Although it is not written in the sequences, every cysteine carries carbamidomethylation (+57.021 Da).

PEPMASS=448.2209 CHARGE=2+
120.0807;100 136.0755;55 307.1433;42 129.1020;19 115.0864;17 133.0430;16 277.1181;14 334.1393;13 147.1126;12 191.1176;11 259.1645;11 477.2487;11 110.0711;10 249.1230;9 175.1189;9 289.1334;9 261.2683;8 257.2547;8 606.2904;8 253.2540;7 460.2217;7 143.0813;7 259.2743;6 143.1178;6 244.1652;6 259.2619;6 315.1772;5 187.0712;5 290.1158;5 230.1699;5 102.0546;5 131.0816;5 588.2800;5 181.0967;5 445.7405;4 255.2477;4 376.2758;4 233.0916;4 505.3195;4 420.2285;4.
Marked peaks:
147.1126 → y1
307.1433 → y2
420.2285 → y3
477.2487 → y4
606.2904 → y5
143.0813 → b2
129.1020 → y1-H2O
289.1334 → y2-H2O
290.1158 → y2-NH3
460.2217 → y4-NH3
588.2800 → y5-H2O
115.0864 → a2
187.0712 → EG internal
249.1230 → FE-CO internal
277.1181 → FE internal
334.1393 → FEG internal
102.0546 → E immonium
120.0807 → F immonium
133.0430 → C(cam) immonium
ID: AAFEGLCK
Confidence: high
Chemical formula: C39H62N10O12S; Calculated monoisotopic mass: 894.4269 Da; Precursor mass error: +0.3 ppm; Explained intensity: 63%; Residues the ladder does not order: none

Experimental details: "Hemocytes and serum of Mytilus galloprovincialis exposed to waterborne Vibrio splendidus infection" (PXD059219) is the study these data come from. Organism: Mytilus galloprovincialis. Experimental condition: run type: fraction series; material: hemocytes; tmt mix: 5 control and 5 Vibrio splendidus infected pools; fraction: high pH fraction 1. Proteins were digested with trypsin. The data come from LTQ Orbitrap Elite.